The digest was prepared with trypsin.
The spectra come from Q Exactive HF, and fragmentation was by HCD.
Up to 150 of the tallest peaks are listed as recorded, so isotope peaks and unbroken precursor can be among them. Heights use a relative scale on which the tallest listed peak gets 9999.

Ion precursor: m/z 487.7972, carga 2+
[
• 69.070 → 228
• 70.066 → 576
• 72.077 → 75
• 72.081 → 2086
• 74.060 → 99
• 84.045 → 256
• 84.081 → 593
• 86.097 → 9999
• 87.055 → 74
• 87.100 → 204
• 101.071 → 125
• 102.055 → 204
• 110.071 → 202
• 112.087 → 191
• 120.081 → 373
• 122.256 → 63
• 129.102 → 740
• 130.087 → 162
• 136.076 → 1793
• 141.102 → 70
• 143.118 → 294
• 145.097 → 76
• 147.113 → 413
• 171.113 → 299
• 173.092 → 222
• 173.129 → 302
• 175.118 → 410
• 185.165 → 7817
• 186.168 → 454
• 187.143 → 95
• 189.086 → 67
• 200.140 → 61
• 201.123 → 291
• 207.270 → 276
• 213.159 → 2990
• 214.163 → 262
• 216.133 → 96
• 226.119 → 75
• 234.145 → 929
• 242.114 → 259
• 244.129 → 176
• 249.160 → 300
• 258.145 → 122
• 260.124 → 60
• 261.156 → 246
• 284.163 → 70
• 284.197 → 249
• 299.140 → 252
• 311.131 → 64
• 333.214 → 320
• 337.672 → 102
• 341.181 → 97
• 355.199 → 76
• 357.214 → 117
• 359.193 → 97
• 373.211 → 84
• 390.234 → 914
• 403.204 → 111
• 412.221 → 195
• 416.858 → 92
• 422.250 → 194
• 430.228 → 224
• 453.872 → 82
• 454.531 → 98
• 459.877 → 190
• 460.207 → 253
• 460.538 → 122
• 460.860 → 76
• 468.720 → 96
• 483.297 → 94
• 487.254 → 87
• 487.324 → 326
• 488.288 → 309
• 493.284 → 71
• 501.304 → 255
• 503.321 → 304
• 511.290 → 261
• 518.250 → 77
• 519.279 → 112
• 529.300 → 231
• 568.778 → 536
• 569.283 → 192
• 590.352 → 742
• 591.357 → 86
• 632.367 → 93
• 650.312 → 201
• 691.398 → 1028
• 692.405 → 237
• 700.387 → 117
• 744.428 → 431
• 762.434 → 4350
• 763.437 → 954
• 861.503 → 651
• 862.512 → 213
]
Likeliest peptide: IVATSLGVSK
Match confidence: very strong, 99%
Modifications: none; Formula: C43H79N11O14; Precursor error: -1.0 ppm; Bond coverage: 9 of 9; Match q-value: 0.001; Neutral mass: 973.580 Da
Fragment annotation: 72.081 Imm-V; 74.060 Imm-T; 84.081 Imm-K-NH3; 86.097 Imm-L/I; 87.100 Imm-L/I isotope; 129.102 y1-H2O+; 130.087 y1-NH3+; 143.118 int VA-CO; 145.097 int AT-CO; 147.113 y1+; 171.113 int VA; 173.092 int AT; 173.129 int SL-CO; 185.165 a2+; 186.168 a2+ isotope; 189.086 int TS; 201.123 int SL; 213.159 b2+; 214.163 b2+ isotope; 216.133 y2-H2O+; 226.119 int GVS-H2O; 234.145 y2+; 242.114 int ATS-H2O; 244.129 int GVS; 258.145 int SLG; 260.124 int ATS; 284.197 b3+; 333.214 y3+; 357.214 int SLGV; 359.193 int VATS; 373.211 y4-NH3+; 390.234 y4+; 422.250 y9-H2O++; 503.321 y5+; 590.352 y6+; 591.357 y6+ isotope; 691.398 y7+; 692.405 y7+ isotope; 744.428 y8-H2O+; 762.434 y8+; 763.437 y8+ isotope; 861.503 y9+; 862.512 y9+ isotope